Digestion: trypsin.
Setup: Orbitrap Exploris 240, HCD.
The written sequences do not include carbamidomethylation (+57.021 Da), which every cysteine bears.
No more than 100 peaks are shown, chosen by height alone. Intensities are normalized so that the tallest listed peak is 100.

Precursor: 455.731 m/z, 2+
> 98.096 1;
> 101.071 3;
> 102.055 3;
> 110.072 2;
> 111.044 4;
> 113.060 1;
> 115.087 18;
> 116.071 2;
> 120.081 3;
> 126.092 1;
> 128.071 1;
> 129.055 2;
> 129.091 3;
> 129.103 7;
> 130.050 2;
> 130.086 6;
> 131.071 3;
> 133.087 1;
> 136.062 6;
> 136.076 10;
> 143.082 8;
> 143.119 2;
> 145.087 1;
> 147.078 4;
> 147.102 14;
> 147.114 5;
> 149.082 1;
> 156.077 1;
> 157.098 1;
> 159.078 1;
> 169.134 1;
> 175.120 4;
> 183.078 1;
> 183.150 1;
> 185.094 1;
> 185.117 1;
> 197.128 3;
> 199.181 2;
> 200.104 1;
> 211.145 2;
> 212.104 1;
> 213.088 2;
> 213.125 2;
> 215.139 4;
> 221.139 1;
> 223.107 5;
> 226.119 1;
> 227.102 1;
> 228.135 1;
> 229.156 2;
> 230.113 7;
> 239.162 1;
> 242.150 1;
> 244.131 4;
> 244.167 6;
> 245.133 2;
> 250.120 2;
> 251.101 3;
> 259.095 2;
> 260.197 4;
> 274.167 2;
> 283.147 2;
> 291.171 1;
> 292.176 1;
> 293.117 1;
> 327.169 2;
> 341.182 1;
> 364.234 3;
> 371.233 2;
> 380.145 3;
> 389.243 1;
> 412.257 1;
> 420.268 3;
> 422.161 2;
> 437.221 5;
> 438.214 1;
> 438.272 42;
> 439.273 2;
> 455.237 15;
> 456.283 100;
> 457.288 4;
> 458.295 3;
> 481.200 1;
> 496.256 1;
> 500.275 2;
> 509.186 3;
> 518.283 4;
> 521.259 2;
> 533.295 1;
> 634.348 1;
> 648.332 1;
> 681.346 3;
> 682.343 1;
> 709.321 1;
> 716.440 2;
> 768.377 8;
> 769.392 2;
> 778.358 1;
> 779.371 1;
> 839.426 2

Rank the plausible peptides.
{"AASYEEIK": 0.99}

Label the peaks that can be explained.
imm. E 102.055
a2 115.087
y1-H2O 129.103
y1-NH3 130.086
imm. Y 136.076
b2 143.082
y1 147.114
b3-H2O 212.104
b3 230.113
y2 260.197
y3-H2O 371.233
internal SYE 380.145
y3 389.243
y4-H2O 500.275
internal SYEE 509.186
y4 518.283
y5 681.346
y5 M+1 682.343
y6 768.377

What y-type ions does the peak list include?
y1, y2, y3, y4, y5 and y6.

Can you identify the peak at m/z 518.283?
The m/z 518.283 peak is y4, meaning the last 4 residues (EEIK), charge 1+.